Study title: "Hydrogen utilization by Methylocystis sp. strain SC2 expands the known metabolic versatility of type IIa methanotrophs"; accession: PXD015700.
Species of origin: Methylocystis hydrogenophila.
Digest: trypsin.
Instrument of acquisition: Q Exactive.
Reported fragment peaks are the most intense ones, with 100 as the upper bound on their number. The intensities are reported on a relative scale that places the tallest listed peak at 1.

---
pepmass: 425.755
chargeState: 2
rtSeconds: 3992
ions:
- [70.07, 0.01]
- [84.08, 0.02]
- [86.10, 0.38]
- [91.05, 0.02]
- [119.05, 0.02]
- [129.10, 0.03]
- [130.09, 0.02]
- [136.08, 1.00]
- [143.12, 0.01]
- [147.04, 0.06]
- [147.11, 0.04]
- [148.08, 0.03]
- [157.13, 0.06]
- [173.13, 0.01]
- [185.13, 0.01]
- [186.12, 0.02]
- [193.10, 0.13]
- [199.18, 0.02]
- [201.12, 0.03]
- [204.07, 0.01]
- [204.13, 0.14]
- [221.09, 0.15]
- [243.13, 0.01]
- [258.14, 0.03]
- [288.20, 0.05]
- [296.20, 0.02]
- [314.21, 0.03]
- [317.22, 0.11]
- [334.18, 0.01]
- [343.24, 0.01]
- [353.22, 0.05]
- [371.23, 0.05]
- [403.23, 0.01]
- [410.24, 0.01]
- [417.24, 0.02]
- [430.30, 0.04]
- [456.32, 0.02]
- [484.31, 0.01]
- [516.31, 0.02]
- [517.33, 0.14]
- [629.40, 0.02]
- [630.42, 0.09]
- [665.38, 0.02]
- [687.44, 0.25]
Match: YGLSLLGK
Conf.: 99%
Chemical formula: C40H67N9O11; Bond coverage: 7 of 7; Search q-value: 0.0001; Neutral mass: 849.495 Da; Stretches of unproven order: none
Peak identities:
ion	m/z
imm(Y)	136.08
imm(L/I)	86.10
y7	687.44
b2	221.09
y2	204.13
y5	517.33
a2	193.10
y3	317.22
y6	630.42
int. GLSL	371.23
y1	147.11
y4	430.30
y1-H2O	129.10
int. LS	201.12
int. GLS	258.14
int. LSL	314.21
imm(K-NH3)	84.08
prec-NH3^2	417.24
y2-H2O	186.12
int. LSL-H2O	296.20
y1-NH3	130.09
int. LS-CO	173.13
b3	334.18